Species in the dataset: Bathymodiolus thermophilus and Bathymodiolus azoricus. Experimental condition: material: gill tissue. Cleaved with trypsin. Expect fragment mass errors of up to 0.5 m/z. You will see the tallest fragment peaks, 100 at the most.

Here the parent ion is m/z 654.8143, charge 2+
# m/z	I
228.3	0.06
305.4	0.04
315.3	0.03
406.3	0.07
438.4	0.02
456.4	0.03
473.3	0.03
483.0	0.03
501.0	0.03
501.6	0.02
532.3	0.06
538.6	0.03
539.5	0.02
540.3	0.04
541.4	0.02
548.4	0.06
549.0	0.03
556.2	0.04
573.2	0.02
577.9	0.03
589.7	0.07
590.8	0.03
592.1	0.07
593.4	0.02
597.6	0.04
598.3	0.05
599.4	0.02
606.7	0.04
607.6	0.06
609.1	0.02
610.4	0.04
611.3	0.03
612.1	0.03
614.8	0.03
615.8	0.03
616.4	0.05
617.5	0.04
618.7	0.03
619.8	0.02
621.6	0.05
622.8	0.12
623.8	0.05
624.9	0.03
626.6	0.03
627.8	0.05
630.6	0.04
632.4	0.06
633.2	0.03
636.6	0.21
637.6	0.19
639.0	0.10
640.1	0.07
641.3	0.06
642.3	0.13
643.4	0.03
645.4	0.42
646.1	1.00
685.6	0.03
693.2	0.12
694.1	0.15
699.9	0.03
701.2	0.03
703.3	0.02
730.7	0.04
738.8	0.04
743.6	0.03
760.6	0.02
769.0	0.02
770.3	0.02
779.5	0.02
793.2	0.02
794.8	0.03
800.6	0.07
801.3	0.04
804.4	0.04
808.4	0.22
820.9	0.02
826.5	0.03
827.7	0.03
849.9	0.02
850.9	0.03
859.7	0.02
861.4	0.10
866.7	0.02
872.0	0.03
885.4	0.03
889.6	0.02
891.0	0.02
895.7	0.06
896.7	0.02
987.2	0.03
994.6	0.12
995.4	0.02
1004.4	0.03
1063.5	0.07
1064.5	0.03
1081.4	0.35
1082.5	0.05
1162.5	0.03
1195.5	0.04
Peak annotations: y6 (693.2); y7 +D (808.4); y8 +W (994.6); y9 +S (1081.4); y10 +N (1195.5); b8 (1004.4); b10 +SA (1162.5); b7-H2O (885.4); a4 (473.3); precursor-H2O++ (646.1); y8 iso1 (995.4); y9 iso1 (1082.5)
Peptide: INSWDTWTSAK [confident, 99%]
Modifications: none
Chemical formula: C59H85N15O19
Calculated monoisotopic mass: 1307.6146 Da
Matched intensity: 32%
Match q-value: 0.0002
Neutral mass: 1307.614 Da